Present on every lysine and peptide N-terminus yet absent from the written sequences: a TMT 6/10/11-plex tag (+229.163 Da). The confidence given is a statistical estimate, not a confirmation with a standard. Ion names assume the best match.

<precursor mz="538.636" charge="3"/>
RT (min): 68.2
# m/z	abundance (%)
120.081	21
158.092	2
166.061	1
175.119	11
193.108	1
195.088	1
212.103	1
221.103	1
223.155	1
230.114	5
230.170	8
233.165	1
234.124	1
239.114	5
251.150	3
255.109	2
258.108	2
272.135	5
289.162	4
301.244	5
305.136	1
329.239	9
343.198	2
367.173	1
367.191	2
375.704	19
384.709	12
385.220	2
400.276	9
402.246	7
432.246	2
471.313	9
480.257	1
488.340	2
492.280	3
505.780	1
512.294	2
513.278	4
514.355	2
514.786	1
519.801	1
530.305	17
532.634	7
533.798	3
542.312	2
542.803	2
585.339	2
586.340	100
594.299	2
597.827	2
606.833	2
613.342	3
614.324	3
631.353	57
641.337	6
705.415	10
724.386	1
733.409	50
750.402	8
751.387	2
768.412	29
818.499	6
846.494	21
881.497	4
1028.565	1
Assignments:
120.081,imm. F
158.092,y1-NH3
175.119,y1
212.103,TQ-H2O internal
221.103,HT-H2O internal
223.155,LH-CO internal
230.114,TQ internal
230.170,intact tag
239.114,HT internal
251.150,LH internal
258.108,AAD internal
272.135,y2-NH3
289.162,y2
301.244,a1
329.239,b1
343.198,TQL internal
367.173,HTQ internal
375.704,y6-H2O(2+)
384.709,y6(2+)
385.220,y3-NH3
400.276,b2
402.246,y3
432.246,y7-H2O(2+)
471.313,b3
480.257,LHTQ internal
492.280,b7(2+)
505.780,y8-H2O(2+)
512.294,y4-H2O
513.278,y4-NH3
514.786,y8(2+)
530.305,y4
532.634,p-H2O(3+)
533.798,b8-H2O(2+)
542.803,b8(2+)
586.340,b4
597.827,b9-H2O(2+)
606.833,b9(2+)
613.342,y5-H2O
614.324,y5-NH3
631.353,y5
705.415,a5
733.409,b5
750.402,y6-H2O
751.387,y6-NH3
768.412,y6
818.499,a6
846.494,b6
881.497,y7
1028.565,y8
Hits:
- VAADFLHTQLNR (99%)
Mods: only the fixed ones
Formula: C69[13C]4H117N20[15N]O20
Explained intensity: 94%
From protein: Aspartate aminotransferase, cytoplasmic (Got1, Q8IHB4)
Position in protein: 144-155
Protein's organism: Drosophila melanogaster
Neutral mass: 1612.886 Da
Order not fixed by the main ion series: none

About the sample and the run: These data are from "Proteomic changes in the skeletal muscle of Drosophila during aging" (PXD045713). The sample was prepared from Drosophila melanogaster. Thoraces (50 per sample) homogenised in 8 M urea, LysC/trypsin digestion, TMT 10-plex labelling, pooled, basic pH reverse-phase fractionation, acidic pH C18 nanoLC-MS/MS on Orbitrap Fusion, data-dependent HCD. Experimental condition: run type: fraction series; strain: w1118; material: thorax (skeletal muscle), male; mixed conditions: age 1 week and 8 weeks; fraction: 2. Cleaved with trypsin. Instrument = Orbitrap Fusion; fragmentation = HCD.